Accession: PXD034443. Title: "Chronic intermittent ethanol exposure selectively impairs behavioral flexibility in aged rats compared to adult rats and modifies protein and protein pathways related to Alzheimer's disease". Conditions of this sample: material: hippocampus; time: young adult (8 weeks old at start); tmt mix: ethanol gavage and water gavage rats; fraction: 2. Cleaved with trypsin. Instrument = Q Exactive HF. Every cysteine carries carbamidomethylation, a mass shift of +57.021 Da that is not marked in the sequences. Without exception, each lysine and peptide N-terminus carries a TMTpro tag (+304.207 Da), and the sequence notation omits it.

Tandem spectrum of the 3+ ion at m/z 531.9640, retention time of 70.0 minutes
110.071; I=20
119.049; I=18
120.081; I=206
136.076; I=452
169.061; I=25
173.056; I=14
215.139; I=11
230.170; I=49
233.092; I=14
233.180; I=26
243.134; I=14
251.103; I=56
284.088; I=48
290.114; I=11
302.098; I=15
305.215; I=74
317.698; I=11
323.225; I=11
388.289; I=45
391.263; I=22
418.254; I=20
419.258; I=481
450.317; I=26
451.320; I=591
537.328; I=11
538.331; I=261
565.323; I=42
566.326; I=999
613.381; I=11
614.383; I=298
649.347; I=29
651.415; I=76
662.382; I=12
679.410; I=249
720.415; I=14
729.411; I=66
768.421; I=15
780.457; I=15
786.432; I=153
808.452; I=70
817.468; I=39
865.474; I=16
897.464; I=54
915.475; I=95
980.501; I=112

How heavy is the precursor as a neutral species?
M = (m/z − 1.00728) × 3 = 1592.870 Da.

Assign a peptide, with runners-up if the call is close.
NFIEGDYK, 0.99

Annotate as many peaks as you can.
120.081: imm. F
136.076: imm. Y
173.056: int(GD)
215.139: int(IE-CO)
243.134: int(IE)
284.088: int(EGD-H2O)
302.098: int(EGD)
305.215: cleaved tag
391.263: a1
419.258: b1
451.320: y1
538.331: a2
566.326: b2
614.383: y2
651.415: a3
662.382: b3-NH3
679.410: b3
729.411: y3
768.421: y4-H2O
780.457: a4
786.432: y4
808.452: b4
865.474: b5
897.464: y5-H2O
915.475: y5
980.501: b6

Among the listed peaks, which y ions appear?
y1, y2, y3, y4 and y5.